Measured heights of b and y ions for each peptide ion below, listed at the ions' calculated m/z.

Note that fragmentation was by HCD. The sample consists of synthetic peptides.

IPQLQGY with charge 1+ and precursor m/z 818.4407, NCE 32
1) 705.3566=52 "y_6"
2) 637.3668=6 "b_6"
3) 608.3038=3 "y_5"
4) 580.3453=24 "b_5"
5) 480.2453=10 "y_4"
6) 452.2867=35 "b_4"
7) 367.1612=10 "y_3"
8) 339.2027=100 "b_3"
9) 239.1026=2 "y_2"
10) 211.1441=15 "b_2"
11) 182.0812=7 "y_1"

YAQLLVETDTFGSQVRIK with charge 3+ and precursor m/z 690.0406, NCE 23
1) 1035.5946=2 "y_9"
2) 953.0256=17 "y_17^2"
3) 934.5469=1 "y_8"
4) 918.4931=20 "b_8"
5) 917.5071=49 "y_16^2"
6) 853.4778=75 "y_15^2"
7) 817.4454=2 "b_7"
8) 796.9358=99 "y_14^2"
9) 787.4785=4 "y_7"
10) 740.3937=100 "y_13^2"
11) 690.8595=65 "y_12^2"
12) 688.4028=6 "b_6"
13) 626.3383=13 "y_11^2"
14) 589.3344=18 "b_5"
15) 575.8144=2 "y_10^2"
16) 518.3009=4 "y_9^2"
17) 515.3664=1 "y_4"
18) 476.2504=21 "b_4"
19) 416.2980=2 "y_3"
20) 363.1663=45 "b_3"
21) 235.1077=28 "b_2"
22) 147.1128=1 "y_1"

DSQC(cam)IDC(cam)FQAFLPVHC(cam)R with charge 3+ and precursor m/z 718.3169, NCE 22
1) 1372.5297=1 "b_11"
2) 1225.4612=3 "b_10"
3) 1127.5779=2 "y_9"
4) 999.5193=5 "y_8"
5) 975.9422=10 "y_15^2"
6) 928.4822=6 "y_7"
7) 911.9129=92 "y_14^2"
8) 831.8976=62 "y_13^2"
9) 781.4138=8 "y_6"
10) 775.3556=100 "y_12^2"
11) 717.8421=13 "y_11^2"
12) 668.3297=35 "y_5"
13) 637.8268=7 "y_10^2"
14) 604.2396=11 "b_5"
15) 571.2769=1 "y_4"
16) 564.2925=4 "y_9^2"
17) 500.2633=4 "y_8^2"
18) 491.1555=20 "b_4"
19) 472.2085=3 "y_3"
20) 464.7447=3 "y_7^2"
21) 391.2105=6 "y_6^2"
22) 334.6685=13 "y_5^2"
23) 331.1248=9 "b_3"
24) 203.0663=10 "b_2"
25) 175.1190=1 "y_1"

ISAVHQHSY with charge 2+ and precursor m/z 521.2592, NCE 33
1) 928.4272=86 "y_8"
2) 860.4373=2 "b_8"
3) 841.3951=44 "y_7"
4) 773.4053=15 "b_7"
5) 770.3580=30 "y_6"
6) 671.2896=79 "y_5"
7) 636.3464=13 "b_6"
8) 534.2307=22 "y_4"
9) 508.2878=11 "b_5"
10) 464.7172=100 "y_8^2"
11) 430.7223=20 "b_8^2"
12) 421.2012=28 "y_7^2"
13) 406.1721=48 "y_3"
14) 387.2063=15 "b_7^2"
15) 385.6826=22 "y_6^2"
16) 371.2289=3 "b_4"
17) 336.1484=20 "y_5^2"
18) 272.1605=17 "b_3"
19) 269.1132=46 "y_2"
20) 201.1234=34 "b_2"
21) 182.0812=26 "y_1"

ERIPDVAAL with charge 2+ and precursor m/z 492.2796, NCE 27
1) 852.4574=52 "b_8"
2) 781.4203=100 "b_7"
3) 710.3832=44 "b_6"
4) 611.3148=19 "b_5"
5) 426.7323=15 "b_8^2"
6) 399.2350=2 "b_3"
7) 391.2138=37 "b_7^2"
8) 355.6952=8 "b_6^2"
9) 274.1761=3 "y_3"
10) 203.1390=38 "y_2"
11) 132.1019=30 "y_1"

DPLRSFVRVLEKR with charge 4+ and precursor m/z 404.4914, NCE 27
1) 567.3431=9 "y_9^2"
2) 523.8271=3 "y_8^2"
3) 500.6438=56 "y_12^3"
4) 468.2929=100 "y_11^3"
5) 450.2929=12 "y_7^2"
6) 432.2565=2 "y_3"
7) 430.5982=16 "y_10^3"
8) 400.7587=2 "y_6^2"
9) 303.2139=7 "y_2"
10) 241.6397=3 "b_4^2"
11) 213.0870=3 "b_2"
12) 175.1190=6 "y_1"

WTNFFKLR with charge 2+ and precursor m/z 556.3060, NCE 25
1) 937.4930=9 "b_7"
2) 925.5254=40 "y_7"
3) 824.4777=100 "y_6"
4) 710.4348=29 "y_5"
5) 696.3140=3 "b_5"
6) 563.3664=38 "y_4"
7) 549.2456=8 "b_4"
8) 463.2664=54 "y_7^2"
9) 416.2980=13 "y_3"
10) 412.7425=44 "y_6^2"
11) 402.1772=8 "b_3"
12) 355.7210=2 "y_5^2"
13) 288.2030=14 "y_2"
14) 288.1343=41 "b_2"
15) 175.1190=17 "y_1"

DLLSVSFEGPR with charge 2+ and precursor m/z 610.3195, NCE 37
1) 991.5208=36 "y_9"
2) 878.4366=100 "y_8"
3) 791.4046=34 "y_7"
4) 692.3362=72 "y_6"
5) 605.3042=30 "y_5"
6) 458.2358=8 "y_4"
7) 429.2344=4 "b_4"
8) 342.2024=9 "b_3"
9) 329.1932=38 "y_3"
10) 272.1717=3 "y_2"
11) 229.1183=72 "b_2"
12) 175.1190=7 "y_1"